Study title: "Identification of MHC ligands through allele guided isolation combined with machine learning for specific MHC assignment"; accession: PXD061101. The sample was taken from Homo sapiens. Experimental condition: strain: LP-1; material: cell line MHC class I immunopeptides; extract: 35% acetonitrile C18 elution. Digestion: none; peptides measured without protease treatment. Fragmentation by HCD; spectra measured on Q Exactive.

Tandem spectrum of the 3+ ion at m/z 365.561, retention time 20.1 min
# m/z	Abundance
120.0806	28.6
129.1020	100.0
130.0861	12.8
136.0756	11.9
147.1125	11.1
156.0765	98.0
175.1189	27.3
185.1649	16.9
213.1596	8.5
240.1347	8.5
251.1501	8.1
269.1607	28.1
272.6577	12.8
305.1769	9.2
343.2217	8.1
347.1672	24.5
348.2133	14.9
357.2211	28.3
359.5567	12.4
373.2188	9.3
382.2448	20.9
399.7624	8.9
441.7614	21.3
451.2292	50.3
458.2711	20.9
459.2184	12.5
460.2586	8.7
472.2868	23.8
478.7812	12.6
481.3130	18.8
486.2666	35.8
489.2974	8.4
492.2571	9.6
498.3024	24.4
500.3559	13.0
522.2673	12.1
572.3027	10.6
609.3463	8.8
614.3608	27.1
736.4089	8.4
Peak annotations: y1 +H = 156.08; y2 +L = 269.16; y3 +L = 382.24; y4 +V = 481.31; b3 +RIS = 357.22; b4 +E = 486.27; b5 +K = 614.36; y2-H2O = 251.15; b6-H2O++ = 348.21; a4 = 458.27; precursor-H2O+++ = 359.56
Assignment: RISEKVLLH
Match probability: 0.99
Other contenders: none
Modifications: none
Elemental formula: C49H87N15O13
Theoretical neutral mass: 1093.6608 Da
Intensity explained: 37%
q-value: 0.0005
Protein's organism: Homo sapiens
Measured neutral mass: 1093.661 Da
Order taken from the database: R1-S3
Probable co-eluting peptide: DTKNIAFER (3+, m/z 365.19): y1 = 175.12; y3 = 451.23; b4 = 459.22; y4 = 522.27; b5 = 572.30